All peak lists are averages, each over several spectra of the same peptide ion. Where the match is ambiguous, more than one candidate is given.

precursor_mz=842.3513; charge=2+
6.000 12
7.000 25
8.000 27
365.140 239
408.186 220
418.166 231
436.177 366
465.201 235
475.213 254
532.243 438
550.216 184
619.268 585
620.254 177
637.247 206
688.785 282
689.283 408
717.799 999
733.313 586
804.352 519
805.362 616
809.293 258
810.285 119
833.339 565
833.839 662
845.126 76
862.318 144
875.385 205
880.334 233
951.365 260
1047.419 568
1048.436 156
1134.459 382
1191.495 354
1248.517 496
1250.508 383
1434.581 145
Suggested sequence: SYGGAGGSGDAANSGGGEGR - 0.99
Calculated mass: 1682.6881 Da | Intensity explained: 77% | Bond coverage: 12 of 19
Peak annotations:
- 365.140: b4
- 408.186: a5
- 418.166: b5-H2O
- 436.177: b5
- 475.213: y5
- 532.243: y6
- 550.216: b7
- 619.268: y7
- 637.247: b8
- 688.785: y17++
- 689.283: y17++ isotope
- 733.313: y8
- 804.352: y9
- 809.293: b10
- 810.285: b10 isotope
- 833.339: prec-H2O++
- 833.839: prec-NH3++
- 862.318: b11-H2O
- 875.385: y10
- 880.334: b11
- 951.365: b12
- 1047.419: y12
- 1048.436: y12 isotope
- 1134.459: y13
- 1191.495: y14
- 1248.517: y15

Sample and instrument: Source species: Zea mays. Precursor fragmentation: CID.